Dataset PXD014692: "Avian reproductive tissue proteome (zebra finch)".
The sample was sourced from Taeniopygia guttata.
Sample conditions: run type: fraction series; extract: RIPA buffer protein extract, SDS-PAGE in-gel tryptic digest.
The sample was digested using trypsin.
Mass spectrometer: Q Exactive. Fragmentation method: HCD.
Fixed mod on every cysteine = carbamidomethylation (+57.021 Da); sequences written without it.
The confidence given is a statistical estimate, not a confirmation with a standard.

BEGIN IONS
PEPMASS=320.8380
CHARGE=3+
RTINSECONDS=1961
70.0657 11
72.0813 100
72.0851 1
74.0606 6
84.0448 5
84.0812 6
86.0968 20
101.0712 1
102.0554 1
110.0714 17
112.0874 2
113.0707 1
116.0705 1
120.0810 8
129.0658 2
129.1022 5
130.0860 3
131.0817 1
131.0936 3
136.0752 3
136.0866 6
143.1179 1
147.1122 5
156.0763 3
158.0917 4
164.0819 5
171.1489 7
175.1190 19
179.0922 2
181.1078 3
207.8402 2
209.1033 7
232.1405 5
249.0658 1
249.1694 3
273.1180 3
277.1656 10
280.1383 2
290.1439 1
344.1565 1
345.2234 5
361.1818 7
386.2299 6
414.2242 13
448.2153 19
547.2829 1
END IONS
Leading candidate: (+26.02)-HLHVSADR, 90%
PTMs: an acetaldehyde adduct on the N-terminus; Precursor mass error: -1.6 ppm; Measured neutral mass: 959.492 Da
Fragment assignments: 175.1190 [y1], 290.1439 [y2], 361.1818 [y3], 448.2153 [y4], 547.2829 [y5], 164.0819 [b1], 277.1656 [b2], 414.2242 [b3], 158.0917 [y1-NH3], 273.1180 [y2-NH3], 344.1565 [y3-NH3], 136.0866 [a1], 249.1694 [a2], 386.2299 [a3], 72.0813 [imm(V)], 86.0968 [imm(L/I)], 110.0714 [imm(H)], 112.0874 [imm(R-NH3)]